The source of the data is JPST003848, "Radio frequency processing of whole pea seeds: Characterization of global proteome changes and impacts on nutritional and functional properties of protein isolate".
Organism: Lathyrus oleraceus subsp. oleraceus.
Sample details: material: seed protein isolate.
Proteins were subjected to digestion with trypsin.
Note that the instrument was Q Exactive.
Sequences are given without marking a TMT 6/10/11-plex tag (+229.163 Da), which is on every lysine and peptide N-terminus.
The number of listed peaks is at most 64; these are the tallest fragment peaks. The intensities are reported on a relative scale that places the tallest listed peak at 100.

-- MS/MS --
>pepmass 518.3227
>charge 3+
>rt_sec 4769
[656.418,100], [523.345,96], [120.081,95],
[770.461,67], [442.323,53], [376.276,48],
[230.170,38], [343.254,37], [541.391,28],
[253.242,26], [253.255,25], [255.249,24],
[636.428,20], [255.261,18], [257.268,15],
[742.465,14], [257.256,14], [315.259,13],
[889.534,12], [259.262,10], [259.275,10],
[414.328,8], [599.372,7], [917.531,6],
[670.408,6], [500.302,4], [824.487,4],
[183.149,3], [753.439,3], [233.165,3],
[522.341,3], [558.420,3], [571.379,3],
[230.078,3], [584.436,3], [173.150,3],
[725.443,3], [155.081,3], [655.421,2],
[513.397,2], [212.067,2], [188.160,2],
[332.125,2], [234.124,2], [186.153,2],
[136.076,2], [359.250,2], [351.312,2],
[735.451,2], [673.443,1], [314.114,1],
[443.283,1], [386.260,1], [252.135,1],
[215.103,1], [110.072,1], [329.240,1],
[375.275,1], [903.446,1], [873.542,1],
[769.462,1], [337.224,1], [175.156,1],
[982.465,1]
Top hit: LVVDNFLFK
Confidence: 0.99
Mods: only the fixed ones
Formula: C70[13C]8H123N13[15N]2O17
Precursor error: +2.1 ppm
Matched intensity: 74%
Bonds covered: 8 of 8
From protein: isopentenyl-diphosphate Delta-isomerase (KIW84_033422, A0A9D4Y0M5)
Location: 273-281
Residues the ladder does not order: none
Matched peaks:
  376.28 y(1)+
  523.35 y(2)+
  636.43 y(3)+
  343.25 b(1)+
  442.32 b(2)+
  541.39 b(3)+
  656.42 b(4)+
  770.46 b(5)+
  917.53 b(6)+
  359.25 y(1)-NH3+
  753.44 b(5)-NH3+
  315.26 a(1)+
  414.33 a(2)+
  513.40 a(3)+
  742.47 a(5)+
  889.53 a(6)+
  215.10 int. VD
  230.08 int. DN
  120.08 imm F
  230.17 whole tag